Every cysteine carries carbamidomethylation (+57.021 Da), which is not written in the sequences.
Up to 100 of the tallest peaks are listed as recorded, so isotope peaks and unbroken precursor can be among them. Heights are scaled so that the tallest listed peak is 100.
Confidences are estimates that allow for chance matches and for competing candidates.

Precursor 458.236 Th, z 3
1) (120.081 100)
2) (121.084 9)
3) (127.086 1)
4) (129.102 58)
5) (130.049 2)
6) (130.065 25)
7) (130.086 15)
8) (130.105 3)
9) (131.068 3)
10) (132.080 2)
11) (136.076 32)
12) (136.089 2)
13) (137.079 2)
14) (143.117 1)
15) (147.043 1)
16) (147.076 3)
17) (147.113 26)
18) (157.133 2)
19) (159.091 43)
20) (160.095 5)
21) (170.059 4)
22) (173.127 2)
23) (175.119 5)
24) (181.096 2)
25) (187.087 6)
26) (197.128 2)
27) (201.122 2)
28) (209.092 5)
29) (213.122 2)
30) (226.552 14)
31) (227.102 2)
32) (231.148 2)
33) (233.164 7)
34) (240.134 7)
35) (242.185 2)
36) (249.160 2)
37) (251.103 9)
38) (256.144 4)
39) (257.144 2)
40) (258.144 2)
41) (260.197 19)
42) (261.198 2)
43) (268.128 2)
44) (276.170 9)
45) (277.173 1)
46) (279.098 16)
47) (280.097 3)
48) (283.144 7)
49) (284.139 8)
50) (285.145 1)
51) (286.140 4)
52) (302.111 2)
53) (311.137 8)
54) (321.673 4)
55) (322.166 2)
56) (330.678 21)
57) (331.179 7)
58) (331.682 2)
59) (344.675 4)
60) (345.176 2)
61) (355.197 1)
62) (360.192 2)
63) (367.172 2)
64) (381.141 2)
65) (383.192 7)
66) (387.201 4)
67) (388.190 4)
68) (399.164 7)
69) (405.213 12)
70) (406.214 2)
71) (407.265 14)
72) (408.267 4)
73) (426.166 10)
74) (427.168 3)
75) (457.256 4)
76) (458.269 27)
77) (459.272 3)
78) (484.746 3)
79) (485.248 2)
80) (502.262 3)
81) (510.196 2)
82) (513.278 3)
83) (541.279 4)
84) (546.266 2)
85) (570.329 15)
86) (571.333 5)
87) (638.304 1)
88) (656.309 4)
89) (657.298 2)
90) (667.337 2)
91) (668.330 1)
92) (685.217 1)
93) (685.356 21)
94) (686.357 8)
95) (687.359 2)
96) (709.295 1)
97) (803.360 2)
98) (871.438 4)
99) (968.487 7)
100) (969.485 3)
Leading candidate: FKEPWDYFIK, almost certain
Elemental formula: C70H93N13O16 | Calculated monoisotopic mass: 1371.6863 Da | Explained intensity: 72% | Measured neutral mass: 1371.686 Da | Termini: one end was not made by the enzyme | Residues whose order the peaks leave open: F1-K2
Assigned peaks: [(147.113, "y(1)"), (260.197, "y(2)"), (407.265, "y(3)"), (570.329, "y(4)"), (685.356, "y(5)"), (871.438, "y(6)"), (968.487, "y(7)"), (484.746, "y(7)²⁺"), (276.170, "b(2)"), (405.213, "b(3)"), (502.262, "b(4)"), (344.675, "b(5)²⁺"), (129.102, "y(1)-H2O"), (130.086, "y(1)-NH3"), (242.185, "y(2)-H2O"), (667.337, "y(5)-H2O"), (668.330, "y(5)-NH3"), (387.201, "b(3)-H2O"), (388.190, "b(3)-NH3"), (209.092, "int. EP-H2O"), (227.102, "int. EP"), (240.134, "int. KE-H2O"), (251.103, "int. DY-CO"), (256.144, "int. PW-CO"), (258.144, "int. KE"), (279.098, "int. DY"), (283.144, "int. YF-CO"), (284.139, "int. PW"), (302.111, "int. WD"), (311.137, "int. YF"), (355.197, "int. KEP"), (399.164, "int. PWD"), (426.166, "int. DYF"), (541.279, "int. KEPW"), (709.295, "int. PWDYF"), (120.081, "imm. F"), (136.076, "imm. Y"), (159.091, "imm. W"), (121.084, "imm. F isotope"), (137.079, "imm. Y isotope"), (160.095, "imm. W isotope"), (261.198, "y(2) isotope"), (277.173, "b(2) isotope"), (285.145, "int. PW isotope"), (345.176, "b(5)²⁺ isotope"), (406.214, "b(3) isotope"), (408.267, "y(3) isotope"), (427.168, "int. DYF isotope"), (485.248, "y(7)²⁺ isotope"), (571.333, "y(4) isotope"), (686.357, "y(5) isotope"), (687.359, "y(5) 2nd isotope"), (969.485, "y(7) isotope")]

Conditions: Sample origin: Fervidobacterium pennivorans DSM 9078. The sample: strain: DSM 9078; genome: CP003260. Digest: trypsin. Tandem mass spectra were obtained on Orbitrap Exploris 480.